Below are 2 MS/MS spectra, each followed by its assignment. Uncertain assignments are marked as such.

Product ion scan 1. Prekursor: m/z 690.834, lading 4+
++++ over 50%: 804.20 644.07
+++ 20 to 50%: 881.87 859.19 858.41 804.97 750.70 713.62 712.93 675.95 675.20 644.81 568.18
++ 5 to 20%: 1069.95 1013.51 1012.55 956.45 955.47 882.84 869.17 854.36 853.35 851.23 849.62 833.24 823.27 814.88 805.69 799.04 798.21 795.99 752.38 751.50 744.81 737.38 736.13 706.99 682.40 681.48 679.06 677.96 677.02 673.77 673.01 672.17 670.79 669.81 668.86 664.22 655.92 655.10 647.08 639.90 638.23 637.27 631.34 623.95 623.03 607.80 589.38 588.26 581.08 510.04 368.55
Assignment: DAYC[Carbamidomethyl]LLNFGDSITTDHISPAGNIHK picked at isotope +1 (99%)
Monoisotopic mass: 2758.3021 Da
Matched intensity: 44%
Cleavages seen: 11 of 24
Annotated peaks:
m/z 568.18: y5
m/z 823.27: y8
m/z 795.99: y15^2
m/z 853.35: y16^2
m/z 881.87: y17^2
m/z 588.26: y17^3
m/z 955.47: y18^2
m/z 675.20: y19^3
m/z 712.93: y20^3
m/z 750.70: y21^3
m/z 804.20: y22^3
m/z 858.41: y23^3
m/z 510.04: b4
m/z 623.03: b5
m/z 833.24: b7-NH3
m/z 736.13: b6 or y7
m/z 1012.55: y19^2 or b18^2

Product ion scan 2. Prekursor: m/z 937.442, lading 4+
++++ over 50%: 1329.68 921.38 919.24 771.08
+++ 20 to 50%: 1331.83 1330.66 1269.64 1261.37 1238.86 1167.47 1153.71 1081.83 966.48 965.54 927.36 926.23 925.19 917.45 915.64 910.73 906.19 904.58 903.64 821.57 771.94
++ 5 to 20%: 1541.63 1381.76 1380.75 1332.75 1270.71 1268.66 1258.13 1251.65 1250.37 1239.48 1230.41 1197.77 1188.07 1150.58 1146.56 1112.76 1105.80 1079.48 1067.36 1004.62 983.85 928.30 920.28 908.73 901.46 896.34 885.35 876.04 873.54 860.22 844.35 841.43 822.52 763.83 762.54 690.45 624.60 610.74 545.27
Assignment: RPEEIGAGDQGHMFGYATDETEELM[Oxidation]PLSHVLATK picked at isotope +1 (30%)
Annotated peaks:
m/z 965.54: y9
m/z 1112.76: y10
m/z 1250.37: y22^2
m/z 624.60: b12^2
m/z 1261.37: b23^2
m/z 1105.80: b30^3

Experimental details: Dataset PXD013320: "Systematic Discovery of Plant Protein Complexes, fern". Material from Ceratopteris richardii was analysed. Digested with trypsin. Acquisition instrument: Orbitrap Fusion. The fragment scans are low resolution (about ±0.5 m/z).